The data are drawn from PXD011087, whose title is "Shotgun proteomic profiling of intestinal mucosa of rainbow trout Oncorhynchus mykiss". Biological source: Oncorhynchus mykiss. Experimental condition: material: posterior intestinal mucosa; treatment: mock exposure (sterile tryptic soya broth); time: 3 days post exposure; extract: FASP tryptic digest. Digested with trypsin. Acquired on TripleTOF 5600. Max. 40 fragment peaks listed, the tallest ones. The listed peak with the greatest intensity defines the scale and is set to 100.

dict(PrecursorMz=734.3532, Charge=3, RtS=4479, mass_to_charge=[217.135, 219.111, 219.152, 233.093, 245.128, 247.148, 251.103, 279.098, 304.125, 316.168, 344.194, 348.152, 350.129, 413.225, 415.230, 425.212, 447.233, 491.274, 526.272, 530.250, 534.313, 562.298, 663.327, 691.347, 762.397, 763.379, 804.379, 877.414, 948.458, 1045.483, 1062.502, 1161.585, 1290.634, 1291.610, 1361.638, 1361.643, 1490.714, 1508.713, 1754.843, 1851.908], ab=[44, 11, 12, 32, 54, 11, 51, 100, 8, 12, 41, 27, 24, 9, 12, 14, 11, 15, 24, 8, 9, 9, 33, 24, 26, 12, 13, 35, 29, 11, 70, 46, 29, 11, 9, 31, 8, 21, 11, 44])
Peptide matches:
1) YDAPFVFAEVNADVHTFMK 0.99
Modifications: none | Chemical formula: C103H145N23O29S | Error: +3.6 ppm | Share of listed intensity explained: 80% | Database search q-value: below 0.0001 | Observed mass: 2200.038 Da
Ion assignments:
| m/z | ion |
|---|---|
| 279.098 | b2 |
| 1062.502 | y9 |
| 245.128 | internal PF |
| 251.103 | a2 |
| 1161.585 | y10 |
| 1851.908 | y16 |
| 217.135 | internal PF-CO |
| 344.194 | internal PFV |
| 877.414 | y7 |
| 663.327 | y5 |
| 1361.643 | y12 |
| 948.458 | y8 |
| 1290.634 | y11 |
| 762.397 | y6 |
| 691.347 | internal PFVFAE |
| 526.272 | y4 |
| 350.129 | b3 |
| 1508.713 | y13 |
| 316.168 | internal APF |
| 415.230 | internal APFV |
| 219.111 | internal FA |
| 1045.483 | y9-NH3 |
| 1754.843 | y15 |
| 562.298 | internal PFVFA |
| 1490.714 | y13-H2O |